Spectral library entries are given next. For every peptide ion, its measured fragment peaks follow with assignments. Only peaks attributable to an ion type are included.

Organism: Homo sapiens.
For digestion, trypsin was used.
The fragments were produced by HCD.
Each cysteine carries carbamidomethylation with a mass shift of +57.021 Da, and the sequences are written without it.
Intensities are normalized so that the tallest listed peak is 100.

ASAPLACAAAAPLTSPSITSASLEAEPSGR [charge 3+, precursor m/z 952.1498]
* 175.119	11 y1
* 330.167	17 internal-SLE
* 399.224	11 internal-PLTS
* 416.225	100 y4
* 422.241	12 b5-H2O
* 545.267	24 y5
* 616.306	38 y6
* 724.347	11 b8-H2O
* 745.345	51 y7
* 751.377	15 y15^2
* 795.381	20 b9-H2O
* 813.388	11 b9
* 858.429	24 y8
* 866.416	15 b10-H2O
* 884.430	19 b10
* 937.461	33 b11-H2O
* 945.465	49 y9
* 950.490	26 y19^2
* 955.471	34 b11
* 1016.501	32 y10
* 1103.532	31 y11
* 1204.585	38 y12
* 1404.680	10 y14
* 1501.747	29 y15
Confidence in the match: near certain, 99%

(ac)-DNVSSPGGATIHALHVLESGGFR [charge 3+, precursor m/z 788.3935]
* 187.143	3 internal-TI-CO
* 215.138	3 internal-TI
* 244.091	4 a2
* 254.075	7 b2-H2O
* 255.059	8 b2-NH3
* 272.086	67 b2
* 343.160	8 a3
* 353.144	3 b3-H2O
* 371.154	17 b3
* 440.175	9 b4-H2O
* 458.184	5 b4
* 523.260	5 y5
* 652.300	3 y6
* 661.847	6 y12^2
* 765.386	7 y7
* 768.912	4 y14^2
* 782.721	3 p-NH3^3
* 832.939	4 y16^2
* 861.447	8 y17^2
* 864.454	6 y8
* 900.973	3 y18-H2O^2
* 909.979	100 y18^2
* 953.493	29 y19^2
* 988.004	3 y20-H2O^2
* 997.009	63 y20^2
* 1001.508	8 y9
* 1046.543	8 y21^2
* 1114.593	7 y10
* 1185.629	7 y11
* 1322.691	10 y12
Confidence in the match: near certain, 99%